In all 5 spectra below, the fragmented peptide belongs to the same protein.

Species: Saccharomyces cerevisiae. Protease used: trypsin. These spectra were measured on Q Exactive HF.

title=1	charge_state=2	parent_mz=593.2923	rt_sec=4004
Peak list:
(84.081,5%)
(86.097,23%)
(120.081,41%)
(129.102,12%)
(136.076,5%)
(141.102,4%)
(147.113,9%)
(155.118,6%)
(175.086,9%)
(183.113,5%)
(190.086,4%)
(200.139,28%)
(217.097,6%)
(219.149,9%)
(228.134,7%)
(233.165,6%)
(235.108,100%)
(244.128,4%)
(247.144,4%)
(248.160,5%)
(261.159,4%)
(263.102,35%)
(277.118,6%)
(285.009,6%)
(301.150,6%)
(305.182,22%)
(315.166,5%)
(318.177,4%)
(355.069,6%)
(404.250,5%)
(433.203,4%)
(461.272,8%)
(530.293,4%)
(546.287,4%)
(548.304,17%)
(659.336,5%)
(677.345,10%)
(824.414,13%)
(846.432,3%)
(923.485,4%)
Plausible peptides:
* DFVFESGVGTK - 99%
Peak labels: imm(K-NH3) 84.081, imm(F) 120.081, y1-H2O 129.102, y1 147.113, FV-CO internal 219.149, a2 235.108, SGV internal 244.128, FV internal 247.144, y2 248.160, b2 263.102, FE internal 277.118, SGVG internal 301.150, y3 305.182, GVGT internal 315.166, y4 404.250, y5 461.272, y6-H2O 530.293, y6 548.304, y7-H2O 659.336, y7 677.345, y8 824.414, y9 923.485

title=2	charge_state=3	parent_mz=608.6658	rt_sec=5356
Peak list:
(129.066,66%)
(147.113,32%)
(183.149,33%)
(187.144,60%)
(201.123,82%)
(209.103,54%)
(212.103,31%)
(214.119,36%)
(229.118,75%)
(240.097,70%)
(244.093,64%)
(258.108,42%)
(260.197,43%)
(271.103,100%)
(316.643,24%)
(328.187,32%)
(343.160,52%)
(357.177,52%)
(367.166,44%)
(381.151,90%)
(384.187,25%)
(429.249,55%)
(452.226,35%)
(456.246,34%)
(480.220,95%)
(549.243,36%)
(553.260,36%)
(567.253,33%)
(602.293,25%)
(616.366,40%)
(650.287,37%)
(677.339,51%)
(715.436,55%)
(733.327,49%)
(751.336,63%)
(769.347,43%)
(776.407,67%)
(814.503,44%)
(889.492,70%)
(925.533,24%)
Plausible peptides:
* HAGDVSTTLQVVNELLK - 99%
Peak labels: y1 147.113, y3++ 187.144, b2 209.103, AGD internal 244.093, y2 260.197, VNE internal 343.160, NEL internal 357.177, b4 381.151, a5 452.226, VNEL internal 456.246, b5 480.220, b6-H2O 549.243, b6 567.253, y5 616.366, b7-H2O 650.287, y6 715.436, b8-H2O 751.336, b8 769.347, y7 814.503, y8-NH3 925.533

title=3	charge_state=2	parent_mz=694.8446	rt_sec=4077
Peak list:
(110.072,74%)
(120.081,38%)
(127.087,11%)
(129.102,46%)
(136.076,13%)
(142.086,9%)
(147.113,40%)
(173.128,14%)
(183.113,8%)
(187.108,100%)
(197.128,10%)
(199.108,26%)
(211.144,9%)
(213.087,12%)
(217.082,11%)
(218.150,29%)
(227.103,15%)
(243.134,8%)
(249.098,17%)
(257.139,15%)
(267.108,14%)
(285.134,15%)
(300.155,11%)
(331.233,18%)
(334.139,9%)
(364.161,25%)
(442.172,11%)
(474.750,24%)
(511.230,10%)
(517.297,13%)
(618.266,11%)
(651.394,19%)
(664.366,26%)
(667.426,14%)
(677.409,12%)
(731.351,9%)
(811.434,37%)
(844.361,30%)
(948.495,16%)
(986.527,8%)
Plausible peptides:
* DVPEHFFGELAK - 99%
Peak labels: imm(H) 110.072, imm(F) 120.081, y1-H2O 129.102, y1 147.113, a2 187.108, VP internal 197.128, PE-CO internal 199.108, y2 218.150, PE internal 227.103, EL internal 243.134, EH-H2O internal 249.098, HF-CO internal 257.139, EH internal 267.108, HF internal 285.134, GEL internal 300.155, y3 331.233, FGE internal 334.139, PEH internal 364.161, y8++ 474.750, PEHF internal 511.230, y5 517.297, y6 664.366, y7 811.434, y8 948.495

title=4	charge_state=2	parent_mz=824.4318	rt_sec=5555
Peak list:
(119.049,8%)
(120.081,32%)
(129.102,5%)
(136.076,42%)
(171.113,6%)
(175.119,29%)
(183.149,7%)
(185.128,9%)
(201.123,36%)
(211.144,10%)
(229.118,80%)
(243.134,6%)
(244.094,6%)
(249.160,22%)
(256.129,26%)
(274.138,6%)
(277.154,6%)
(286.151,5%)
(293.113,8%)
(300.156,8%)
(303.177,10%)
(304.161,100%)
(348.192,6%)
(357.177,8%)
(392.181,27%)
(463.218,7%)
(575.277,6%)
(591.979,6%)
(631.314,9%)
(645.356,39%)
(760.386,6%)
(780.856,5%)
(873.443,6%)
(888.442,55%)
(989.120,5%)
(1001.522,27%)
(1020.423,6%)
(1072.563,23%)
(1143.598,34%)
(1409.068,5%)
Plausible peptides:
* VEYIAAIGADLIDER - 99%
Peak labels: imm(Y) 136.076, IG internal 171.113, y1 175.119, IA internal 185.128, a2 201.123, b2 229.118, GAD internal 244.094, YI-CO internal 249.160, YI internal 277.154, y2-H2O 286.151, EY internal 293.113, ADL internal 300.156, y2 304.161, YIA internal 348.192, IGAD internal 357.177, b3 392.181, y5 645.356, y6 760.386, y8 888.442, y9 1001.522, y10 1072.563, y11 1143.598

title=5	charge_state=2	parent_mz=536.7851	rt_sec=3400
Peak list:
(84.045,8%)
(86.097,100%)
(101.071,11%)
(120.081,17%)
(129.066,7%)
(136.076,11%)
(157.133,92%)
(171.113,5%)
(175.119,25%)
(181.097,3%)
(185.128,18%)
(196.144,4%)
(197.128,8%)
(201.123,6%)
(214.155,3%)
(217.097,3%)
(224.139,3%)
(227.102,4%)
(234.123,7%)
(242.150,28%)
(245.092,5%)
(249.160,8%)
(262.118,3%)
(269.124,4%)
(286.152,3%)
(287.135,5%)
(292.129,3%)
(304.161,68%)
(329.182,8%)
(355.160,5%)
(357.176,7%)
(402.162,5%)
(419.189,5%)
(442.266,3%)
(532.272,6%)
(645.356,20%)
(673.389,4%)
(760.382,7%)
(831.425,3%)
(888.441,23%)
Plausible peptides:
* AIGADLIDER - 99%
Peak labels: imm(E-H2O) 84.045, imm(L/I) 86.097, GA-CO internal 101.071, GA internal 129.066, a2 157.133, IG internal 171.113, y1 175.119, b2 185.128, a3 214.155, b3-H2O 224.139, b3 242.150, y2-H2O 286.152, y2-NH3 287.135, y2 304.161, IGAD internal 357.176, y3-NH3 402.162, y3 419.189, y4 532.272, y5 645.356, y6 760.382, y7 831.425, y8 888.441

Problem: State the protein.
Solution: Elongation factor 3A (YEF3, P16521).

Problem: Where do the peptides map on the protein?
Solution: DVPEHFFGELAK (45-56), HAGDVSTTLQVVNELLK (334-350), VEYIAAIGADLIDER (362-376), AIGADLIDER (367-376), DFVFESGVGTK (510-520).

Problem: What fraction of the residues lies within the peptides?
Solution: 5% (55 of 1044 residues).